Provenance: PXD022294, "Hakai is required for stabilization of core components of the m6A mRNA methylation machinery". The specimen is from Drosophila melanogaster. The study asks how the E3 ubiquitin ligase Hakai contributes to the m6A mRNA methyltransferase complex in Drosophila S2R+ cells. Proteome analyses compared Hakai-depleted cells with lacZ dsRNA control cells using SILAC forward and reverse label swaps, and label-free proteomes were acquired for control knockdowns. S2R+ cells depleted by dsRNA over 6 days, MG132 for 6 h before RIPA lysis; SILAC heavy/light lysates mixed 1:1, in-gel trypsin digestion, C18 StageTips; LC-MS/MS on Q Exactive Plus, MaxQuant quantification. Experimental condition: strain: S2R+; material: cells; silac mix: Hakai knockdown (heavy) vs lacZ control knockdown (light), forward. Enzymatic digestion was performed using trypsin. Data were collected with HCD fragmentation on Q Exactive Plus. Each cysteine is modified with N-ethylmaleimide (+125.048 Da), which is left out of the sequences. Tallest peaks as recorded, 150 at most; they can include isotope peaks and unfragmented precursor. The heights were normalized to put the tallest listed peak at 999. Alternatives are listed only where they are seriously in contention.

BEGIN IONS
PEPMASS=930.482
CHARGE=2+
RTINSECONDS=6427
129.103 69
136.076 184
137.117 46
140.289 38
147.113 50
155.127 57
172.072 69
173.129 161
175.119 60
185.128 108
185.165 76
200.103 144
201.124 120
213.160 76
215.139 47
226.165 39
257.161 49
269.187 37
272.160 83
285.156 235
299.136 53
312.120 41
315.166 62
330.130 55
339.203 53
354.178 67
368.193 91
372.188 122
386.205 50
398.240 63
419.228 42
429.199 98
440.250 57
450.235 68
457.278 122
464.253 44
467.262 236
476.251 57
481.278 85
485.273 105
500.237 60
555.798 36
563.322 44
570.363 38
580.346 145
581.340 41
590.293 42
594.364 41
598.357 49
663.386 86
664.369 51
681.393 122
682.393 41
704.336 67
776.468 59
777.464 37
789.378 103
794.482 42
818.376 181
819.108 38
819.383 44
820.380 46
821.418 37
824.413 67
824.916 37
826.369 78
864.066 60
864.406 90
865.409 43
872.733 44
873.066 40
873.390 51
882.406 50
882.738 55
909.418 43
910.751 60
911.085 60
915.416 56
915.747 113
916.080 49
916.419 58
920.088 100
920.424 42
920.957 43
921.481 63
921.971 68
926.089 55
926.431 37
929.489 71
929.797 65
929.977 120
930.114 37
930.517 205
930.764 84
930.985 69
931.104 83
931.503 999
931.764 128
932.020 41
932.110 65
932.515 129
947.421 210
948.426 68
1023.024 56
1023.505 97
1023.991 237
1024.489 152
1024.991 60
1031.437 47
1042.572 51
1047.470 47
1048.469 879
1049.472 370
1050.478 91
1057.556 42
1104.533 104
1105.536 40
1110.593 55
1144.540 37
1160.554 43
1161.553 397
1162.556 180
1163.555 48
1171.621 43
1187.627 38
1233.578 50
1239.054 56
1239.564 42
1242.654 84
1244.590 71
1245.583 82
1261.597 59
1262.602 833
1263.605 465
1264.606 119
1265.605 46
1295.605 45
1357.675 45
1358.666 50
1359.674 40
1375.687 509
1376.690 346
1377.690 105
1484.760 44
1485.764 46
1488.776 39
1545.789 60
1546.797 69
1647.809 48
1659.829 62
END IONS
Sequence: TVNGLLTITENNNGFSR[Label:13C(6)15N(4)]
Match confidence: 99%
Modified residues: a heavy SILAC label on R17
Elemental formula: C72[13C]6H128N20[15N]4O28
Monoisotopic mass: 1858.9413 Da
Intensity explained: 53%
Bond coverage: 15 of 16
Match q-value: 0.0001
Neutral mass: 1858.949 Da
Ion assignments: 172.072 int NG, 173.129 a2, 185.128 y1, 201.124 b2, 215.139 int LT, 272.160 y2, 285.156 int NGL, 315.166 b3, 354.178 b4-H2O, 372.188 b4, 398.240 int NGLL, 419.228 y3, 457.278 a5, 467.262 b5-H2O, 476.251 y4, 485.273 b5, 570.363 a6, 580.346 b6-H2O, 590.293 y5, 598.357 b6, 681.393 b7-H2O, 682.393 b7-H2O isotope, 704.336 y6, 794.482 b8-H2O, 818.376 y7, 819.383 y7 isotope, 820.380 y7 2nd isotope, 821.418 y15-H2O++, 921.481 p-H2O++, 921.971 p-NH3++, 947.421 y8, 948.426 y8 isotope, 1031.437 y9-NH3, 1042.572 b10, 1048.469 y9, 1049.472 y9 isotope, 1050.478 y9 2nd isotope, 1161.553 y10, 1162.556 y10 isotope, 1163.555 y10 2nd isotope, 1244.590 y11-H2O, 1245.583 y11-NH3, 1262.602 y11, 1263.605 y11 isotope, 1264.606 y11 2nd isotope, 1265.605 y11 3rd isotope, 1357.675 y12-H2O, 1358.666 y12-NH3, 1359.674 y12-NH3 isotope, 1375.687 y12, 1376.690 y12 isotope, 1377.690 y12 2nd isotope, 1488.776 y13, 1545.789 y14, 1546.797 y14 isotope, 1659.829 y15